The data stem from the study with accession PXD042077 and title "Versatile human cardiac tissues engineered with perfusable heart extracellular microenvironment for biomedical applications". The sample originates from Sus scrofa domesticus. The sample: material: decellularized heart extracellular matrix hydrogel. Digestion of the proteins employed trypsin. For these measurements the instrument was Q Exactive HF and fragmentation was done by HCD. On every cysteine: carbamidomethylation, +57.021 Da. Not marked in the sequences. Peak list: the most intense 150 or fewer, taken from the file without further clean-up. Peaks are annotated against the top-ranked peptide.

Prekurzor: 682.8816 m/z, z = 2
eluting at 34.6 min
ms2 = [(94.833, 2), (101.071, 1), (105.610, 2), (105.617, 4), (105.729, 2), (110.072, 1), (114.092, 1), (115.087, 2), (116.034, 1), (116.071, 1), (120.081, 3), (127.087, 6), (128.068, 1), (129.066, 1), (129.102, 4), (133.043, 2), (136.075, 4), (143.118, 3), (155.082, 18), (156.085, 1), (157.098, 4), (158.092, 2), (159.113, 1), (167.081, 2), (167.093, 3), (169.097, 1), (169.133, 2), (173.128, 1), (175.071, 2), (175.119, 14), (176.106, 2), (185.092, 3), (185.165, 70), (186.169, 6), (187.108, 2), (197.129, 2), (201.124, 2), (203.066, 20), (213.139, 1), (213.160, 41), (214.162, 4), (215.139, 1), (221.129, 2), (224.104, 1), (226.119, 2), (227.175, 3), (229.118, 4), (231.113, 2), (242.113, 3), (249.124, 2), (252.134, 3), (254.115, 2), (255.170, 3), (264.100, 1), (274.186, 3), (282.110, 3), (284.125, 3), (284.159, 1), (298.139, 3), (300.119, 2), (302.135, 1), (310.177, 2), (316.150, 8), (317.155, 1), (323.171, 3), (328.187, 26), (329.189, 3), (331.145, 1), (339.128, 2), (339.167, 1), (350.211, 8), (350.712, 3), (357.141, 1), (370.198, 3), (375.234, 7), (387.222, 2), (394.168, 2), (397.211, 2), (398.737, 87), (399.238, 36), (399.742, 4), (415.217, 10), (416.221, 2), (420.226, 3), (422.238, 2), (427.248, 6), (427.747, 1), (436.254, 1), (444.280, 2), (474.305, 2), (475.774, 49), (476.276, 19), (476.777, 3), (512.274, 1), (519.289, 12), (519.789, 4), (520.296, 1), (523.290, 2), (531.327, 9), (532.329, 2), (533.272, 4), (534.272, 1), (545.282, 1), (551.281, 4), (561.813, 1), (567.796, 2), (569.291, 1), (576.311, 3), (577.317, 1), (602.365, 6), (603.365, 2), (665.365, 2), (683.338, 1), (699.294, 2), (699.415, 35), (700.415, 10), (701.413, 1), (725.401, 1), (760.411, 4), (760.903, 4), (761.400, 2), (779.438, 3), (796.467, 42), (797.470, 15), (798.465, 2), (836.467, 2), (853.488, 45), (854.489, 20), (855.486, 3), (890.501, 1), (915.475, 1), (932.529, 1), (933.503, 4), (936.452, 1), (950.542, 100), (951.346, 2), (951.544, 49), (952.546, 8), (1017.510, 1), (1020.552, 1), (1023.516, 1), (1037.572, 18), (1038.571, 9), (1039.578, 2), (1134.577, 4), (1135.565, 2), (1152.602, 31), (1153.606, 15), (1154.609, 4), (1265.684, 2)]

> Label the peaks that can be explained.
175.12 (y1), 274.19 (y2), 375.23 (y3), 474.31 (y4), 531.33 (y5), 602.37 (y6), 699.42 (y7), 350.21 (y7 2+), 796.47 (y8), 398.74 (y8 2+), 853.49 (y9), 427.25 (y9 2+), 950.54 (y10), 475.77 (y10 2+), 1037.57 (y11), 519.29 (y11 2+), 1152.60 (y12), 1265.68 (y13), 213.16 (b2), 328.19 (b3), 415.22 (b4), 512.27 (b5), 569.29 (b6), 158.09 (y1-NH3), 779.44 (y8-NH3), 836.47 (y9-NH3), 932.53 (y10-H2O), 1020.55 (y11-NH3), 1135.57 (y12-NH3), 567.80 (y12-H2O 2+), 310.18 (b3-H2O), 397.21 (b4-H2O), 551.28 (b6-H2O), 185.17 (a2), 387.22 (a4), 101.07 (int(AG-CO)), 127.09 (int(PG-CO)), 129.07 (int(AG)), 129.10 (int(GV-CO)), 155.08 (int(PG)), 157.10 (int(GV)), 167.08 (int(SP-H2O)), 169.10 (int(PA)), 173.13 (int(VT-CO)), 175.07 (int(DS-CO)), 185.09 (int(SP)), 201.12 (int(VT)), 203.07 (int(DS)), 224.10 (int(SPG-H2O)), 226.12 (int(PAG)), 229.12 (int(LD)), 242.11 (int(SPG)), 252.13 (int(PGP)), 282.11 (int(DSP-H2O)), 298.14 (int(LDS-H2O)), 300.12 (int(DSP)), 316.15 (int(LDS)), 323.17 (int(GPPA)), 339.17 (int(SPGP)), 357.14 (int(DSPG)), 420.23 (int(PGPPA)), 422.24 (int(PPAGV)), 523.29 (int(PPAGVT)), 156.09 (int(PG) iso1), 186.17 (a2 iso1), 214.16 (b2 iso1), 317.16 (int(LDS) iso1), 329.19 (b3 iso1), 350.71 (y7 2+ iso1), 399.24 (y8 2+ iso1), 399.74 (y8 2+ iso2), 416.22 (b4 iso1), 427.75 (y9 2+ iso1), 476.28 (y10 2+ iso1), 476.78 (y10 2+ iso2), 519.79 (y11 2+ iso1), 532.33 (y5 iso1), 603.37 (y6 iso1), 700.42 (y7 iso1), 701.41 (y7 iso2), 797.47 (y8 iso1), 854.49 (y9 iso1), 855.49 (y9 iso2), 951.54 (y10 iso1), 952.55 (y10 iso2), 1038.57 (y11 iso1), 1039.58 (y11 iso2), 1153.61 (y12 iso1), 1154.61 (y12 iso2)

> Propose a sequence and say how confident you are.
VLDSPGPPAGVTVR
Confidence in the match: 0.99

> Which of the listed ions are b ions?
b2, b3, b4, b5 and b6.

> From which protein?
Titin (A0A480SN35), residues 21049 to 21062; it is shared, with other genes numbering 14.